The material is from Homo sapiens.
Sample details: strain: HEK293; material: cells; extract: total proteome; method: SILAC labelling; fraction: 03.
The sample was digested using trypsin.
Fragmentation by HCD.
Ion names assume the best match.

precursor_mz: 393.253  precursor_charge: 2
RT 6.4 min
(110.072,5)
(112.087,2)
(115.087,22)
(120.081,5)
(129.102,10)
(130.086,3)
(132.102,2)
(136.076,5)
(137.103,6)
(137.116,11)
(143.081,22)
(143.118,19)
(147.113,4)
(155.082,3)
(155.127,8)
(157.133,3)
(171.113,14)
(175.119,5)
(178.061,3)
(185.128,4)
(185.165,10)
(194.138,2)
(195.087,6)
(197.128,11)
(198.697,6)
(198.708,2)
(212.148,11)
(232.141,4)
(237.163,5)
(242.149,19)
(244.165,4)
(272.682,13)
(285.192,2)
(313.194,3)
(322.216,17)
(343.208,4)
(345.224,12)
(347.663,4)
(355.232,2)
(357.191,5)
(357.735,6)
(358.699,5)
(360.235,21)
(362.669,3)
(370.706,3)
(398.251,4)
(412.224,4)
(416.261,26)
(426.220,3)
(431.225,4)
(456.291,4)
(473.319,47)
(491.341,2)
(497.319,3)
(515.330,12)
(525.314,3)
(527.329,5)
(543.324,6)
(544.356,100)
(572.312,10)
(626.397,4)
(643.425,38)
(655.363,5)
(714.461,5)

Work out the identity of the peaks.
immonium R-NH3 at 112.087, a2 at 115.087, y1-H2O at 129.102, y1-NH3 at 130.086, b2 at 143.081, internal AV-CO at 143.118, y1 at 147.113, internal AL-CO at 157.133, internal AV at 171.113, internal AL at 185.128, y4²⁺ at 237.163, b3 at 242.149, y5²⁺ at 272.682, y6²⁺ at 322.216, y3-NH3 at 343.208, internal AVAL at 355.232, y7²⁺ at 357.735, y3 at 360.235, internal ALGR at 398.251, y4-NH3 at 456.291, y4 at 473.319, y5-NH3 at 527.329, y5 at 544.356, y6-NH3 at 626.397, y6 at 643.425, y7 at 714.461

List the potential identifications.
AAVALGRK, probability 99%